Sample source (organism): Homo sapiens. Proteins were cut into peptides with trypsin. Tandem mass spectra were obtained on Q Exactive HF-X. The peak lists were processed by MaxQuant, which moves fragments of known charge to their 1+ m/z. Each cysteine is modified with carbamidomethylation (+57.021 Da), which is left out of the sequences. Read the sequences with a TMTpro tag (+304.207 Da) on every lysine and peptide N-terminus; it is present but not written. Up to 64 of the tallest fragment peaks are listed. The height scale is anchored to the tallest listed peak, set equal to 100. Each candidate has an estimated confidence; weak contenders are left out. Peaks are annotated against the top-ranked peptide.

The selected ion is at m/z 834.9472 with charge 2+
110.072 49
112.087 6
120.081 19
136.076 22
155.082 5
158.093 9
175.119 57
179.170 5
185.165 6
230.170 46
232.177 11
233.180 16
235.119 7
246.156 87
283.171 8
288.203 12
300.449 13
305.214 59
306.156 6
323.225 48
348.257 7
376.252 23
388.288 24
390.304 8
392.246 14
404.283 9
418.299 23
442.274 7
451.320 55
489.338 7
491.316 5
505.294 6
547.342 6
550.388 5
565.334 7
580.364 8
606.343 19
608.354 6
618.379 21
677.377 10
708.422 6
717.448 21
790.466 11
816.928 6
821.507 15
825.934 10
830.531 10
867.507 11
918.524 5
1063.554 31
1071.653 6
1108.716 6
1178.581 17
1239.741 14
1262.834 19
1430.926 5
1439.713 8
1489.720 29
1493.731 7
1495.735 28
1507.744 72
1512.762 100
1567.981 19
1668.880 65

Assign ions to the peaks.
{"imm R-17": 112.087, "imm F": 120.081, "y1-17": 158.093, "y1": 175.119, "y2": 246.156, "whole tag": 305.214, "b1": 392.246, "b2": 491.316, "b3": 606.343, "b4": 677.377, "b5": 790.466, "b6": 918.524, "y10": 1063.554, "y11": 1178.581, "precursor": 1668.880}

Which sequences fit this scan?
SVDALQTAFADAR
Est. probability: 0.99
Competing matches: none found

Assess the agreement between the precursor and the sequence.
The expected m/z is 834.9474, making the error -0.3 ppm.

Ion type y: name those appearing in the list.
y1, y2, y10 and y11.